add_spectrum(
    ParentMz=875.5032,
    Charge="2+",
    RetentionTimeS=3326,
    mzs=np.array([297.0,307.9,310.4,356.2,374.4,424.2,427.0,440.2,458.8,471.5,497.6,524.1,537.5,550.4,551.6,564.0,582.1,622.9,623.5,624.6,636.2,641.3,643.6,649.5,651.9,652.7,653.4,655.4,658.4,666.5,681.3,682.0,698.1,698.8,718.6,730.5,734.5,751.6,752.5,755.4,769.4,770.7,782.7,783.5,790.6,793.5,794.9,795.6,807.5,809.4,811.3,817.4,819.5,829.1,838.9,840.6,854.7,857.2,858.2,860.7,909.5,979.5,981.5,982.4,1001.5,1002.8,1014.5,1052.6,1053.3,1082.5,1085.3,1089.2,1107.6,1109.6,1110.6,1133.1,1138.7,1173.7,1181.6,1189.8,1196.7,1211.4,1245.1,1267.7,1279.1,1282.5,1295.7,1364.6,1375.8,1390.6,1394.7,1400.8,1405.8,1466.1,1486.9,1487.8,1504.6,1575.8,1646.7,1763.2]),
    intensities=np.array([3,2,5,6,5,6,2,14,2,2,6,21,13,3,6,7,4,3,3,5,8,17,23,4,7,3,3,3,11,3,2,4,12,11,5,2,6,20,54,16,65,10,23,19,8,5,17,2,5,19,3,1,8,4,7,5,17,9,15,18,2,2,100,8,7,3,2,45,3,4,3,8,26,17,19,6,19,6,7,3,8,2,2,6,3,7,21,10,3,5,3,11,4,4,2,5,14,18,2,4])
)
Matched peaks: 981.5 (y9+), 1052.6 (y10+ +A), 1109.6 (y11+ +G), 1196.7 (y12+ +S), 1295.7 (y13+ +V), 698.1 (y14++ +V), 356.2 (b4+), 641.3 (b7+ +VVS), 769.4 (b9+ +GA), 979.5 (b11+ +PL), 1107.6 (b12+ +Q), 1405.8 (b15+ +GQL), 1575.8 (b17+ +VA), 440.2 (y4-H2O+), 681.3 (b8-NH3+), 1487.8 (b16-NH3+), 982.4 (y9+ isotope)
Suggested sequence: ANVAVVSGAPLQGQLVAR
Probability: 90%
Other contenders: none found
Mods: none | Molecular formula: C76H132N24O23 | Mass error: +1.2 ppm | Explained intensity: 36% | Backbone bonds with an ion: 10 of 17 | Order taken from the database: A1-A4, P10-L11, G13-L15, V16-A17

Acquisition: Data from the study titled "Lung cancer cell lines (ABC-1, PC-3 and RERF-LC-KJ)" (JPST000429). Organism of origin: Homo sapiens. Recorded for this sample: strain: RERF-LC-KJ; material: cells; health: lung adenocarcinoma. Digest: trypsin. Instrument: LTQ Orbitrap (fragmentation by CID). Expect fragment mass errors of up to 0.5 m/z.